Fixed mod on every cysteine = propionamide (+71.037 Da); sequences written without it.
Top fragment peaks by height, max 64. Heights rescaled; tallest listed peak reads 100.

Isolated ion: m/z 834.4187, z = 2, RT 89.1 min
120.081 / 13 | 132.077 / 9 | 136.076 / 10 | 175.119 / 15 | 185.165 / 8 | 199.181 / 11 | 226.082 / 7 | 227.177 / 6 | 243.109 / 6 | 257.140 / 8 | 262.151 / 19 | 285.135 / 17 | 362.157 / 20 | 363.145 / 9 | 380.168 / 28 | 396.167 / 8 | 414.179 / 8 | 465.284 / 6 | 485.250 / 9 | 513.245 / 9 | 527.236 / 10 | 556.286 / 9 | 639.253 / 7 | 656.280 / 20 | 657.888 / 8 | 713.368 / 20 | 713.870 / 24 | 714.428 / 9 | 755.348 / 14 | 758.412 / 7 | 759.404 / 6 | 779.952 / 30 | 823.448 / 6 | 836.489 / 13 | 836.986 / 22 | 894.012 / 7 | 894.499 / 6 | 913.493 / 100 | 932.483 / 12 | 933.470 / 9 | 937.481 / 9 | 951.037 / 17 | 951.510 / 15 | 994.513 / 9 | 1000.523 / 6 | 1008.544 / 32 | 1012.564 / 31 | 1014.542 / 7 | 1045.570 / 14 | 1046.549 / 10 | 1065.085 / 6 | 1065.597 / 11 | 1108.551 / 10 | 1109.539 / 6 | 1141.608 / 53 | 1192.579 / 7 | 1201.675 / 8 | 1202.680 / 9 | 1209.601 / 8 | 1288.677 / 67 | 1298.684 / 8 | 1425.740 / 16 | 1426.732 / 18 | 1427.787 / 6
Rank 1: NQHFEVPFIAFYR (confidence 99%)
Mods: none; Error: -1.7 ppm; Bonds covered: 8 of 12; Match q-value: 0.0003; From protein: Transcription elongation factor SPT6 (SUPT6H, Q7KZ85); Organism: Homo sapiens; Precursor neutral mass: 1666.823 Da
Peak annotations:
| m/z | ion |
|---|---|
| 120.081 | immonium F |
| 136.076 | immonium Y |
| 175.119 | y1 |
| 226.082 | b2-17 |
| 243.109 | b2 |
| 257.140 | internal HF-28 |
| 285.135 | internal HF |
| 362.157 | b3-18 |
| 363.145 | b3-17 |
| 380.168 | b3 |
| 396.167 | internal HFE-18 |
| 414.179 | internal HFE |
| 485.250 | y3 |
| 513.245 | internal HFEV |
| 527.236 | b4 |
| 556.286 | y4 |
| 639.253 | b5-17 |
| 656.280 | b5 |
| 713.368 | y11(2+) |
| 713.870 | y11(2+)+i |
| 755.348 | b6 |
| 913.493 | y7 |
| 1012.564 | y8 |
| 1141.608 | y9 |
| 1288.677 | y10 |
| 1425.740 | y11 |
| 1426.732 | y11+i |

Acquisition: Organism of origin: Homo sapiens. The digesting enzyme was trypsin. The fragmentation method was HCD, and the measurements were made on Q Exactive HF.